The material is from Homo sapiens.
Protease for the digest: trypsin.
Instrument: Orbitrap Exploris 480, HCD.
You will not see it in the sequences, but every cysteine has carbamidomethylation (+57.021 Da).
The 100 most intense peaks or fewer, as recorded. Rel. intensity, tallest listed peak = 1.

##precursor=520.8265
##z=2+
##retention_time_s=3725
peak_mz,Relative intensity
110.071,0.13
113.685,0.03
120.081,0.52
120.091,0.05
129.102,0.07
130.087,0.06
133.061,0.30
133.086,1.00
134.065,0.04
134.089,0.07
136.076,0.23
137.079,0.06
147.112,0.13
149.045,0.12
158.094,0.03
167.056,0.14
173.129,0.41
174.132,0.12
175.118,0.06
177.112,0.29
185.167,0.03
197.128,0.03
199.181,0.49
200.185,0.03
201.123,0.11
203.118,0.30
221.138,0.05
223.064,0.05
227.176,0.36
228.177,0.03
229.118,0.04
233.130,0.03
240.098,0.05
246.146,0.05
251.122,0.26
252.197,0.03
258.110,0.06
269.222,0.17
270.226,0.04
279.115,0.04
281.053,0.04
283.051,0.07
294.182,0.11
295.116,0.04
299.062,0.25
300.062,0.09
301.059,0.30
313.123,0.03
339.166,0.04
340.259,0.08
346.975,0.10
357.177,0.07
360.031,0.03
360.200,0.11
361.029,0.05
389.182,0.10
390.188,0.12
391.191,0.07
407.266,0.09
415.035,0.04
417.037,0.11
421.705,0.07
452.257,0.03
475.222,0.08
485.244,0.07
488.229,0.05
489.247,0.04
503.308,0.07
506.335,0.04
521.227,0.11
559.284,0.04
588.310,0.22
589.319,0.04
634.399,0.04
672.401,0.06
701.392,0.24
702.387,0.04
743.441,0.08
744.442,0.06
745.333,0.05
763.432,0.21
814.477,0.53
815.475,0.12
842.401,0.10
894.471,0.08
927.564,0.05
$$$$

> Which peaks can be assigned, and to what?
y7 at 814.477; a2 at 199.181; b2 at 227.176; y6 at 701.392; y5 at 588.310; y7 isotope at 815.475; y3 at 360.200; y4 at 475.222; b3 at 340.259; y1 at 175.118; y8 at 927.564; y1-NH3 at 158.094; b2 isotope at 228.177; a2 isotope at 200.185

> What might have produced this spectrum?
IILLIDNAR [99%]

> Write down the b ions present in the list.
b2 and b3.

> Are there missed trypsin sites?
Zero missed sites.